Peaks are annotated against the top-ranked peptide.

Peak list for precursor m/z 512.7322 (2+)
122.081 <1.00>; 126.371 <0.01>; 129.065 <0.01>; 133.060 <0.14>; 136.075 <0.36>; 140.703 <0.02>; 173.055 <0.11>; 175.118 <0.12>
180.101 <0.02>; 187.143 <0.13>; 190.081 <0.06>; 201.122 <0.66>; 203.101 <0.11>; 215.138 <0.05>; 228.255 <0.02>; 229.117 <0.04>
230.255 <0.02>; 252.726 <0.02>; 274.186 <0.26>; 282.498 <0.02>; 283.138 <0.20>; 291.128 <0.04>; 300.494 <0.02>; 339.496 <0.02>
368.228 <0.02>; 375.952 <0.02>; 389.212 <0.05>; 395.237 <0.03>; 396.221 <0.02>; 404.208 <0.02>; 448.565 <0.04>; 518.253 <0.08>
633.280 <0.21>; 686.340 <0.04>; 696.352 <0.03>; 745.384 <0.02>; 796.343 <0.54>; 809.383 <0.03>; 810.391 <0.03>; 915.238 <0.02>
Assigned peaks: y1 +R = 175.118, y2 +V = 274.186, y3 +D = 389.212, y4 +E = 518.253, y5 +D = 633.280, y6 +Y = 796.343, b2 +DI = 229.117, a2 = 201.122, imm Y = 136.075
ID: DIYDEDVR
Est. probability: 0.99
Precursor mass error: -1.0 ppm
Matched intensity: 50%
Precursor neutral mass: 1023.450 Da
Residues whose order the peaks leave open: D1-I2

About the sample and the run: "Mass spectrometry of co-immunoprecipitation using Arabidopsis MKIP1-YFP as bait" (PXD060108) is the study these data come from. Organism of origin: Arabidopsis thaliana. Recorded for this sample: strain: Col-0; extract: anti-YFP co-immunoprecipitate. Peptides were generated by digestion with trypsin. Instrument for these spectra: Q Exactive. Multiply charged fragments may be listed at their singly charged m/z, since the data were charge-deconvoluted.